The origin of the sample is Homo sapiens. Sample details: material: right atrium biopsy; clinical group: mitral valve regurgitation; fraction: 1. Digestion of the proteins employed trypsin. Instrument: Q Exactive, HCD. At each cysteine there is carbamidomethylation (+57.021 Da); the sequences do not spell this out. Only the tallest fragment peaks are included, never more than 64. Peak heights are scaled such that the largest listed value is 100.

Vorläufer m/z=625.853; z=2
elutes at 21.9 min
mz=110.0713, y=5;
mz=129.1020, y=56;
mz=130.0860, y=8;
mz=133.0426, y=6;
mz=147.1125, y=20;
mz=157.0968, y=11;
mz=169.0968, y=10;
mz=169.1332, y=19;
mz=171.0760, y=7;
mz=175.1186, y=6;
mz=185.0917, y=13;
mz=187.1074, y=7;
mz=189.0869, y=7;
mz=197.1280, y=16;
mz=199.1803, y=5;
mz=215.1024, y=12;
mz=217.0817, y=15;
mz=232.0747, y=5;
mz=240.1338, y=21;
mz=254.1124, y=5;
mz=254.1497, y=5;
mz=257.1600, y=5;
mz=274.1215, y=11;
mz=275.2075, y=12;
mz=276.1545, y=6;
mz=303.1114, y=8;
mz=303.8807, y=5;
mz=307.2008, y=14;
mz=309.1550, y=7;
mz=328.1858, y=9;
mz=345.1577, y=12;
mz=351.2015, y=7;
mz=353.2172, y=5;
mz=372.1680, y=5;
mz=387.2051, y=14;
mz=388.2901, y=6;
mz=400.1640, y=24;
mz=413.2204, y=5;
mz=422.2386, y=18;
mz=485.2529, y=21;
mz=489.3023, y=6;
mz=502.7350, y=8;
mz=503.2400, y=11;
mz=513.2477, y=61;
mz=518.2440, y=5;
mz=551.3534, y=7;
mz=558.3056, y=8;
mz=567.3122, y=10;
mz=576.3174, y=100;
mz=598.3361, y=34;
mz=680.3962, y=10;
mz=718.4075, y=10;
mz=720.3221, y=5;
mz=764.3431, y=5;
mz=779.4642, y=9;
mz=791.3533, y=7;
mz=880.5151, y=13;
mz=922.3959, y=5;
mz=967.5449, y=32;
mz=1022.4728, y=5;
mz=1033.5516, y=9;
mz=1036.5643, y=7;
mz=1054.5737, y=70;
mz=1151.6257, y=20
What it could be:
1) VPSSTVEYLKK, probability 0.99
Mods: none
Elemental formula: C57H95N13O18
Monoisotopic mass: 1249.6918 Da
Matched intensity: 46%
Neutral mass: 1249.691 Da
Stretches of unproven order: none
Annotated peaks: 576.32 (y10^2+), 1054.57 (y9), 129.10 (y1-H2O), 967.54 (y8), 147.11 (y1), 1151.63 (y10), 169.13 (a2), 197.13 (b2), 880.52 (y7), 275.21 (y2), 567.31 (y10-H2O^2+), 680.40 (y5), 779.46 (y6), 130.09 (y1-NH3), 551.35 (y4), 1036.56 (y9-H2O), 388.29 (y3)